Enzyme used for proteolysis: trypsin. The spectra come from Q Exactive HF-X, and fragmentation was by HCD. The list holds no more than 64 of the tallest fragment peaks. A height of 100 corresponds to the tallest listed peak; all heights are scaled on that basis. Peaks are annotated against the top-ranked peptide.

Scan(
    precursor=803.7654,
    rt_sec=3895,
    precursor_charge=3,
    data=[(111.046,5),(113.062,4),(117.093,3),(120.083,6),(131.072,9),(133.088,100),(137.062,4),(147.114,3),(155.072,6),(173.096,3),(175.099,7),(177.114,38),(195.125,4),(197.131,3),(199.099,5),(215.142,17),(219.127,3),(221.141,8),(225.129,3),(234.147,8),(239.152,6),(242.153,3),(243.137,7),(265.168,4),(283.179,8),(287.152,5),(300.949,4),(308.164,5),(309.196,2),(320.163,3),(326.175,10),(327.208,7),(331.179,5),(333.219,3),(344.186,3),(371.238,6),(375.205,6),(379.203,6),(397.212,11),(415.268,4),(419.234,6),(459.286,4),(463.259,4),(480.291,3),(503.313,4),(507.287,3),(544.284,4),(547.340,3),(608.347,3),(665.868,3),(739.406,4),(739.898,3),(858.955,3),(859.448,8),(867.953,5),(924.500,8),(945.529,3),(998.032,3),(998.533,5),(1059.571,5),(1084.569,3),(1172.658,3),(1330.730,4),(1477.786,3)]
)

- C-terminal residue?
  Residue: lysine (K).

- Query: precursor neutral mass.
  With 1.00728 as the proton mass, (m/z − 1.00728) × 3 = 2408.274 Da.

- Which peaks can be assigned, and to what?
  120.083 F immonium; 147.114 y1; 215.142 a2; 225.129 b2-H2O; 234.147 y2; 243.137 b2; 320.163 int TAF; 326.175 b3-H2O; 333.219 y3; 344.186 b3; 375.205 int QFV; 397.212 b4-H2O; 419.234 int FSAL; 463.259 y4-NH3; 480.291 y4; 544.284 b5-H2O; 608.347 y5; 665.868 y12++; 739.406 y13++; 858.955 y15-H2O++; 859.448 y15-NH3++; 867.953 y15++; 924.500 y16++; 945.529 y8; 998.032 y17++; 998.533 y17++ M+1; 1059.571 y9; 1172.658 y10; 1330.730 y12; 1477.786 y13

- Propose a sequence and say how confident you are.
  ELTAFLQEFSALNSHIQFVSK (99%)

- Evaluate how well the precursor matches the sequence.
  Computed m/z 803.7531, giving +15.2 ppm error.

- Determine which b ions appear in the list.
  b2 and b3.

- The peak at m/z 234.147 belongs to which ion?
  The m/z 234.147 peak is y2, meaning the last 2 residues (SK), charge 1+.